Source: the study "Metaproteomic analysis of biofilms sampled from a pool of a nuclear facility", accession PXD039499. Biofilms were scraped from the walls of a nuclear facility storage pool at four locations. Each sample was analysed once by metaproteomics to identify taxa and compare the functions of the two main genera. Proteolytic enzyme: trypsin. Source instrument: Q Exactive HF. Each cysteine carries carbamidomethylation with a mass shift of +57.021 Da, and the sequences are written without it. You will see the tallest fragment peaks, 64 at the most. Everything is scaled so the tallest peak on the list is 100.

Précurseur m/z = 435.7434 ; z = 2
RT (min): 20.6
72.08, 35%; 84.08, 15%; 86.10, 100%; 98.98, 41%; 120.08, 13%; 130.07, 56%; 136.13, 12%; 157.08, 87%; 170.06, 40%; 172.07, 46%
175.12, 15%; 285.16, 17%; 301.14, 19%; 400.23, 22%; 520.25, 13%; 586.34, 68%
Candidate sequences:
#1 NGISVPQR (moderate, 80%)
#2 GGGLDAKPR (very weak, 15%)
More than one sequence is compatible with the scan.
Assignments for the first candidate: {"imm. V": 72.08, "imm. L/I": 86.10, "b2": 172.07, "y1": 175.12, "b3": 285.16, "y3": 400.23, "y5": 586.34}